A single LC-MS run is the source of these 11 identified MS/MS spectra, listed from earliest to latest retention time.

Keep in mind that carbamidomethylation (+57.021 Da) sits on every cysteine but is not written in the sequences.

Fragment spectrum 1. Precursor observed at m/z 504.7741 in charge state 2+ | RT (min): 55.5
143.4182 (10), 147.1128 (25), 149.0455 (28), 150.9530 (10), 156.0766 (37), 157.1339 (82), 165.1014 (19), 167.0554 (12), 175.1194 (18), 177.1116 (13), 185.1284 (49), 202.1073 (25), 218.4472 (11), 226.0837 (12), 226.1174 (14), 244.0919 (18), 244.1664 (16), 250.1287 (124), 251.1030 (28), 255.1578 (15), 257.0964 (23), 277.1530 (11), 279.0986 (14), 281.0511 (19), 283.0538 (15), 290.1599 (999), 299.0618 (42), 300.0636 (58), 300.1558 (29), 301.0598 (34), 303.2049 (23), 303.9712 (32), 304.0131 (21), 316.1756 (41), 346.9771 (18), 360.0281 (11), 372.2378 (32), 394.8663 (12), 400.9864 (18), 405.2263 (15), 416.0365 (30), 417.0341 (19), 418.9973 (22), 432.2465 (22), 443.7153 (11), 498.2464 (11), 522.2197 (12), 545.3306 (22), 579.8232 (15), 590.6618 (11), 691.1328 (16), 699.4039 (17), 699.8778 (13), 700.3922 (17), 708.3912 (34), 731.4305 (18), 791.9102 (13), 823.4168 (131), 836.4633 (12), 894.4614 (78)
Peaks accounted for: y1+ (147.1128), y3+ (303.2049), y4+ (432.2465), y5+ (545.3306), y6+ (708.3912), y7+ (823.4168), y8+ (894.4614), b2+ (185.1284), b3+ (300.1558), a2+ (157.1339)
Interpretation: LADYLEGVK isolated at M+1
Reliability: confident
Share of listed intensity explained: 19%
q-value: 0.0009

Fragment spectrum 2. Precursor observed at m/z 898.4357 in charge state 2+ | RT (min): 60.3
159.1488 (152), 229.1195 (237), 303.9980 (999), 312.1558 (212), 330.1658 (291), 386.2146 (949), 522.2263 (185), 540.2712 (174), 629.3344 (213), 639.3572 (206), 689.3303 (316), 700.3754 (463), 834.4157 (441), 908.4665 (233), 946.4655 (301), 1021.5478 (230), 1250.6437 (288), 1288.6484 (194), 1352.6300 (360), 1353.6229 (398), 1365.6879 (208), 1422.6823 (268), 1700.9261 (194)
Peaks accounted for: y3+ (386.2146), y6+ (629.3344), y7+ (700.3754), y9+ (946.4655), y13+ (1352.6300), b2+ (229.1195), b3+ (330.1658), b3-H2O+ (312.1558), y13+ iso1 (1353.6229)
Interpretation: VETIGDAYM[Oxidation]VASGVPNR isolated at M+1
Reliability: probable
Share of listed intensity explained: 46%
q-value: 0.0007

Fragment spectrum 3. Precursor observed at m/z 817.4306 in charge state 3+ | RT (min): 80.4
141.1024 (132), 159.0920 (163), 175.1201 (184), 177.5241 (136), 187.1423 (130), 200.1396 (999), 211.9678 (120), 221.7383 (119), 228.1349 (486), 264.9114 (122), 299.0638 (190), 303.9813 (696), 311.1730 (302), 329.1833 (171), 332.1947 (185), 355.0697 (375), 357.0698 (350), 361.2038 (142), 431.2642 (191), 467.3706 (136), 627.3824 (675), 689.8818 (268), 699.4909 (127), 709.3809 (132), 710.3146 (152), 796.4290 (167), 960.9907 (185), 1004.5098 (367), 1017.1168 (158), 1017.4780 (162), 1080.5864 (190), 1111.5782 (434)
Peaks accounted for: y3+ (332.1947), y4+ (431.2642), y6+ (627.3824), y13++ (689.8818), y18++ (960.9907), y19++ (1004.5098), y21++ (1111.5782), b2+ (228.1349), b3+ (329.1833), b3-H2O+ (311.1730), a2+ (200.1396)
Interpretation: NITLSLM[Oxidation]ANPSHLEAVDPVVQGK isolated at M+1
Reliability: probable
Share of listed intensity explained: 51%
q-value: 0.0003

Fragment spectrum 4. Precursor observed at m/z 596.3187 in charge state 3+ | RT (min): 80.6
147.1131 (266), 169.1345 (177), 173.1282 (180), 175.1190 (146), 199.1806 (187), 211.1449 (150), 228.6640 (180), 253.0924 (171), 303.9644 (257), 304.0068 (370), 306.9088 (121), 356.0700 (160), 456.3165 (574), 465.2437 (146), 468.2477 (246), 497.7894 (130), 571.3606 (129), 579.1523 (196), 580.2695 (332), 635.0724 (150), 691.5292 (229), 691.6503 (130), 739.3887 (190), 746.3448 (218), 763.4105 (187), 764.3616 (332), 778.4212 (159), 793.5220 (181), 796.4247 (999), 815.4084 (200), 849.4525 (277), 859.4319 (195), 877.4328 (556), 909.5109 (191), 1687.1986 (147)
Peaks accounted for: y1+ (147.1131), y4+ (468.2477), y7+ (739.3887), y8+ (796.4247), y9+ (909.5109), b4+ (465.2437), b5+ (580.2695), b7+ (764.3616), b8+ (877.4328), y8-H2O+ (778.4212), b7-H2O+ (746.3448), b8-H2O+ (859.4319), a8+ (849.4525), internal HD (253.0924)
Interpretation: DLVHDPSLLGGTISAYK isolated at M+1
Reliability: confident
Share of listed intensity explained: 51%
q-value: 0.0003

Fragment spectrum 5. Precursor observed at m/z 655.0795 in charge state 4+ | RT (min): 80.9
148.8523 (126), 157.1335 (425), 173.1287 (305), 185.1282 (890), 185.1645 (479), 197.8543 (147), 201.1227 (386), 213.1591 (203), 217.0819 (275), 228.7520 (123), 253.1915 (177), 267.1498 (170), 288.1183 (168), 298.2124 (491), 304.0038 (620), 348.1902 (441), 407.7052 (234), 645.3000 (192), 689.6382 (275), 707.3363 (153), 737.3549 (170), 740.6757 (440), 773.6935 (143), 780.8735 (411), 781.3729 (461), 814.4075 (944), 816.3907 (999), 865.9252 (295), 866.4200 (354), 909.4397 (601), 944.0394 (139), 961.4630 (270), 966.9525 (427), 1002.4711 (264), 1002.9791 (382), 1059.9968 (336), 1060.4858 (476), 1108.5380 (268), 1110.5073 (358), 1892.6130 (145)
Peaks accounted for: y10++ (645.3000), y12++ (737.3549), y13++ (780.8735), y14++ (816.3907), y15++ (865.9252), y16++ (909.4397), y17++ (966.9525), y18++ (1002.4711), y19++ (1059.9968), y20++ (1110.5073), y20+++ (740.6757), y21+++ (773.6935), b2+ (185.1282), b3+ (298.2124), a2+ (157.1335), internal VT-CO (173.1287), internal LV-CO (185.1645), internal VT (201.1227), internal LV (213.1591), internal TD (217.0819), internal TDA (288.1183), y13++ iso1 (781.3729), y15++ iso1 (866.4200), y18++ iso1 (1002.9791)
Interpretation: LALVTDADSVASALHSETPDRYER isolated at M+1
Reliability: confident
Share of listed intensity explained: 67%
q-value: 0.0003

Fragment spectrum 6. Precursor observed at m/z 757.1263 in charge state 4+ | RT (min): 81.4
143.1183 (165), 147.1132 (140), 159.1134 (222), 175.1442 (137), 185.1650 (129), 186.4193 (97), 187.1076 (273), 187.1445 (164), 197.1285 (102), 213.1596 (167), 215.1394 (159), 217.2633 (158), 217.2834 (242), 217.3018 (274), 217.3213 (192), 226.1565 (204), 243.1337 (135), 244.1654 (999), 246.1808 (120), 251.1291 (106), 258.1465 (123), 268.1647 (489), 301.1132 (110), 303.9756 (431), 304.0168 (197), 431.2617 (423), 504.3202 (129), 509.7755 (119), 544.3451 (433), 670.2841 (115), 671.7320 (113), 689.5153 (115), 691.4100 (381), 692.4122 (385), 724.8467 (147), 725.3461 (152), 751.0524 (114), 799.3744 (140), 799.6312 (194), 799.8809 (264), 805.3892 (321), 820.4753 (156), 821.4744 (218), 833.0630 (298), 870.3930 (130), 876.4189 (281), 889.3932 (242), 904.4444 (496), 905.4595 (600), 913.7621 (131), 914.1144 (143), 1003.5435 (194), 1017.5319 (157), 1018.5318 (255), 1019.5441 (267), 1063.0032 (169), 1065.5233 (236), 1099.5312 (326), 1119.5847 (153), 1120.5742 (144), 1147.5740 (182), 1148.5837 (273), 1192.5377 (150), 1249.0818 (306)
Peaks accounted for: y1+ (147.1132), y2+ (244.1654), y8+ (889.3932), y10+ (1099.5312), y19++ (1063.0032), y23++ (1249.0818), y23+++ (833.0630), y25+++ (913.7621), b2+ (187.1076), y2-H2O+ (226.1565), b3-H2O+ (268.1647), a2+ (159.1134), internal SGL (258.1465), internal ADN (301.1132)
Interpretation: VSVLEDSGLDAFHAELNKPITADNEDPK isolated at M+1
Reliability: probable
Share of listed intensity explained: 28%
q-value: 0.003

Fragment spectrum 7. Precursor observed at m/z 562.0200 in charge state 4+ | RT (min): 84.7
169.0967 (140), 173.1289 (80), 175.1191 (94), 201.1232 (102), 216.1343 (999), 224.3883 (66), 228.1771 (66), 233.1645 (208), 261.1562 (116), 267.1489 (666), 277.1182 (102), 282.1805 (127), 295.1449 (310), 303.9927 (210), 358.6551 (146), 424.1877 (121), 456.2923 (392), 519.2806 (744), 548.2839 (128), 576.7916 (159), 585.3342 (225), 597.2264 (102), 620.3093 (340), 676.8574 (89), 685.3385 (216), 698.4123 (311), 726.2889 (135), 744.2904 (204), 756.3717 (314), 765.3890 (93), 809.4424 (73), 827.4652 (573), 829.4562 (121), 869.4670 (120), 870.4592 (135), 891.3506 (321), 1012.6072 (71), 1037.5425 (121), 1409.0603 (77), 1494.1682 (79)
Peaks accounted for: y1+ (175.1191), y4+ (548.2839), y5+ (685.3385), y6+ (756.3717), y7+ (869.4670), y9+ (1037.5425), y9++ (519.2806), y10++ (576.7916), y11++ (620.3093), y12++ (676.8574), b5+ (597.2264), b6+ (744.2904), b7+ (891.3506), b6-H2O+ (726.2889), internal PAL (282.1805)
Interpretation: DQHDTFFISDPALAHEFPR isolated at M+2
Reliability: confident
Share of listed intensity explained: 37%
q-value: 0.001

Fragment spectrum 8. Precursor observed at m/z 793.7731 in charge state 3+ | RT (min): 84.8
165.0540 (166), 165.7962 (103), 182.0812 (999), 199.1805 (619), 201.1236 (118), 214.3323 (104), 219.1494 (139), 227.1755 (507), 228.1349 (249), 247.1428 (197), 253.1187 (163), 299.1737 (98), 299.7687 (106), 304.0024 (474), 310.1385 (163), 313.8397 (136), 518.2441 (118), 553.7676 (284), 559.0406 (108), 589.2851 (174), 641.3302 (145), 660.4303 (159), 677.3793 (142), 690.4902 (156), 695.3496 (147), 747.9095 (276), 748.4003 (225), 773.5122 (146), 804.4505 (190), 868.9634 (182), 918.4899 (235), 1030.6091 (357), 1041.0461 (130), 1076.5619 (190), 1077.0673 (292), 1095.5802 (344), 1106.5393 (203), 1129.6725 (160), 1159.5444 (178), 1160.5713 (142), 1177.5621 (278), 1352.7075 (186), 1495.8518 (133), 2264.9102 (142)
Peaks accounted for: y10+ (1095.5802), y13+ (1352.7075), y15++ (747.9095), y16++ (804.4505), y17++ (868.9634), y18++ (918.4899), y21++ (1041.0461), y22++ (1076.5619), b2+ (227.1755), a2+ (199.1805), y22++ iso1 (1077.0673)
Interpretation: ILAGSTVEIAAASVGDQHLVTAVR isolated at M+1
Reliability: probable
Share of listed intensity explained: 32%
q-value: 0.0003

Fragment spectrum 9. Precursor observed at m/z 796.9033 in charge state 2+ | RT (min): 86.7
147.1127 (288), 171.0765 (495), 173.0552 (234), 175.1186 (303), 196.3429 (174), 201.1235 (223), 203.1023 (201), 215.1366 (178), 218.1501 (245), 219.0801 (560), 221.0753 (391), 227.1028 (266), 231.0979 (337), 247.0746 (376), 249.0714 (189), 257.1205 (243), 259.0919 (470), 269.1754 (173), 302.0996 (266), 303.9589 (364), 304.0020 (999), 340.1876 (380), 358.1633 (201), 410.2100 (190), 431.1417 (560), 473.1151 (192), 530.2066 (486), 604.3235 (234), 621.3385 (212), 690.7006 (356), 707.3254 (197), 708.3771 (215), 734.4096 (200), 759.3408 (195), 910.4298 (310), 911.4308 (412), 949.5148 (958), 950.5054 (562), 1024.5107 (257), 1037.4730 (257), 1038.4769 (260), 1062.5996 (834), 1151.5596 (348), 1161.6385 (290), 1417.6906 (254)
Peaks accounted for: y1+ (147.1127), y2+ (218.1501), y5+ (621.3385), y6+ (734.4096), y8+ (949.5148), y9+ (1062.5996), b2+ (173.0552), b3+ (302.0996), b4+ (431.1417), b5+ (530.2066), y2-NH3+ (201.1235), internal EEV (358.1633)
Interpretation: GDEEVINTLQQFAK isolated at M+1
Reliability: confident
Share of listed intensity explained: 31%
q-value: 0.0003

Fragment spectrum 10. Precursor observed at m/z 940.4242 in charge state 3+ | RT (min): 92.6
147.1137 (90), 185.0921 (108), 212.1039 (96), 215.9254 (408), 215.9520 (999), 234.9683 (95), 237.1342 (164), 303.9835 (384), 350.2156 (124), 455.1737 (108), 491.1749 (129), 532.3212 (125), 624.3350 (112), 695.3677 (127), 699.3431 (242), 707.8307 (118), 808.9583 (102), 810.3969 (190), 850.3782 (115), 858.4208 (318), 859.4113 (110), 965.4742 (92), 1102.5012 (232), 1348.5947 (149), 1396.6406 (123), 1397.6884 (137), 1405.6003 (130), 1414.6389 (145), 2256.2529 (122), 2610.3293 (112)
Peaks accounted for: y1+ (147.1137), y5+ (624.3350), y6+ (695.3677), y7+ (810.3969), y9+ (1102.5012), y12+ (1414.6389), y12++ (707.8307), b2+ (237.1342), b3+ (350.2156), y12-H2O+ (1396.6406), b5-H2O+ (532.3212), b15-NH3++ (850.3782), internal PDYD (491.1749)
Interpretation: VHLSICFPDYDGPNTYEDASNYIK isolated at M+1
Reliability: probable
Next best: VHLSICFPDYDGPN[Deamidated]TYEDASNYIK [unlikely]
Share of listed intensity explained: 33%
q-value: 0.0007

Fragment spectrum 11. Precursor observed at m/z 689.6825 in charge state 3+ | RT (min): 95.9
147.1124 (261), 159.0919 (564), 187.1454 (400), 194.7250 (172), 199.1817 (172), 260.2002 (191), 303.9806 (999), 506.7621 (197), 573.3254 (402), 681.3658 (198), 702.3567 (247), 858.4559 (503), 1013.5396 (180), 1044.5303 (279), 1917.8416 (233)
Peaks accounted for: y1+ (147.1124), y2+ (260.2002), y5+ (573.3254), y6+ (702.3567), y8+ (858.4559), y9+ (1044.5303), a2+ (187.1454), W immonium (159.0919)
Interpretation: TITEYATEIWGVEPTDLK isolated at M+1
Reliability: probable
Share of listed intensity explained: 57%
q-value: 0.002

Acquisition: Organism(s): Danio rerio. Protease for the digest: trypsin. MS/MS on Q Exactive HF, fragmentation by HCD.